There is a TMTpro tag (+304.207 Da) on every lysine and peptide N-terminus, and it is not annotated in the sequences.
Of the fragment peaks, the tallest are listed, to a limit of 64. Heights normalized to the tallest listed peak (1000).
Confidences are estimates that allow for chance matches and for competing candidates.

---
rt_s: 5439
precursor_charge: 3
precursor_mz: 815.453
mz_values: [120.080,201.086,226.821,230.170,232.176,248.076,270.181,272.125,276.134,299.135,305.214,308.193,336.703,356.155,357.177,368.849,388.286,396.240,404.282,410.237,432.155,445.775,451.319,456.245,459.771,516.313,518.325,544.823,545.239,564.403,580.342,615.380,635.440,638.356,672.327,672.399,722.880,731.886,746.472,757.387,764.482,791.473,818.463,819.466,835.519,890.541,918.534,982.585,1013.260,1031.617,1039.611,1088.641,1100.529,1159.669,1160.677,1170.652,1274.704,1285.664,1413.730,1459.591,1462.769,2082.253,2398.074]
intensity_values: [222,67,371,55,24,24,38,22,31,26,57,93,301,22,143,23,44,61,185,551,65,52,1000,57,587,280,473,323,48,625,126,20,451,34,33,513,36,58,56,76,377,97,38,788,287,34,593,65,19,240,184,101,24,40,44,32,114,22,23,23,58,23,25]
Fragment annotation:
451.319 → y1+ +K
564.403 → y2+ +I
635.440 → y3+ +A
764.482 → y4+ +E
835.519 → y5+ +A
982.585 → y6+ +F
1039.611 → y7+ +G
1170.652 → y8+ +M
1285.664 → y9+ +D
1413.730 → y11+ +GA
404.282 → b1+ +V
518.325 → b2+ +N
615.380 → b3+ +P
672.399 → b4+ +G
819.466 → b5+ +F
918.534 → b6+ +V
1031.617 → b7+ +L
1088.641 → b8+ +G
1159.669 → b9+ +A
1274.704 → b10+ +D
1462.769 → b12+ +MG
746.472 → y4-H2O+
791.473 → a5+
890.541 → a6+
201.086 → int AE
270.181 → int VLG
272.125 → int AEA
276.134 → int GFA
357.177 → int LGAD
120.080 → imm. F
305.214 → whole tag
1160.677 → b9+ 13C
Leading candidate: VNPGFVLGADMGFAEAIK, very high
Modified residues: only the fixed ones; Molecular formula: C100[13C]14H180N22[15N]4O30S; Share of listed intensity explained: 67%; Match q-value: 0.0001; Organism: Bdellovibrio bacteriovorus; Observed mass: 2443.337 Da; Order taken from the database: none

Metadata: In terms of species, the sample is from Bdellovibrio bacteriovorus HD100. Experimental condition: strain: HD100 and K-12 MG1655; material: cell pellet; genotype: wild type; medium: Ca/HEPES buffer. Enzymatic digestion was performed using trypsin. Acquisition was done on Orbitrap Fusion Lumos.